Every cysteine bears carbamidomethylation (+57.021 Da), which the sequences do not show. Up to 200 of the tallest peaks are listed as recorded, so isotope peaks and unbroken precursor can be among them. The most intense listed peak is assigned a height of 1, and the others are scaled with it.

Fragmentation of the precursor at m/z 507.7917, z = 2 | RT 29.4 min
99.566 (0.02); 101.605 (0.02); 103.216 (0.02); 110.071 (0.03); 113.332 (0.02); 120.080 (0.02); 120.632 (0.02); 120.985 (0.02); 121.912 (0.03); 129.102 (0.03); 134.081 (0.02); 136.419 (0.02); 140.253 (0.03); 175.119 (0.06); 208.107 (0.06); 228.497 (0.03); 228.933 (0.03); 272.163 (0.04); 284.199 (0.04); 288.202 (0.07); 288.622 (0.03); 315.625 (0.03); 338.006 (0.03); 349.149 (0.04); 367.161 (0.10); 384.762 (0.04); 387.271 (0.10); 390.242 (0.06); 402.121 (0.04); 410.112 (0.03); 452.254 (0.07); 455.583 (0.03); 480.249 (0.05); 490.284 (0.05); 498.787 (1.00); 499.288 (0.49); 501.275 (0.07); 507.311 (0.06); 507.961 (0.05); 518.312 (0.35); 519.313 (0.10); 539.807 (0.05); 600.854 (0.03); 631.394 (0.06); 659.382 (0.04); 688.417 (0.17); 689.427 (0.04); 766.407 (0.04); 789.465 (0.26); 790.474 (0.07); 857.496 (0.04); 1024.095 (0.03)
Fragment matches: y1 +R 175.119, y2 +L 288.202, y3 +V 387.271, y4 +M 518.312, y5 +L 631.394, y6 +G 688.417, y7 +T 789.465, b2-H2O 208.107, b4-NH3 367.161, b5-NH3 480.249, parent-H2O^2+ 498.787, internal TGL 272.163, parent-H2O^2+ 13C 499.288, y4 13C 519.313, y6 13C 689.427, y7 13C 790.474
Candidate: QPTGLMVLR (confidence 99%)
Modified residues: none | Formula: C44H79N13O12S | Theoretical neutral mass: 1013.5692 Da | Precursor error: -0.3 ppm | Share of listed intensity explained: 70% | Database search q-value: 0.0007 | Protein match: Uncharacterized protein (FEAC_21380, A0A0D8FV70) | Protein positions: 32-40 | Protein's organism: Ferrimicrobium acidiphilum | Measured neutral mass: 1013.569 Da

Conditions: Biological source: Ferrimicrobium acidiphilum DSM 19497. Recorded for this sample: strain: DSM 19497; material: cells. The peptides come from proteins digested with trypsin. Fragmentation: HCD; instrument: Orbitrap Fusion.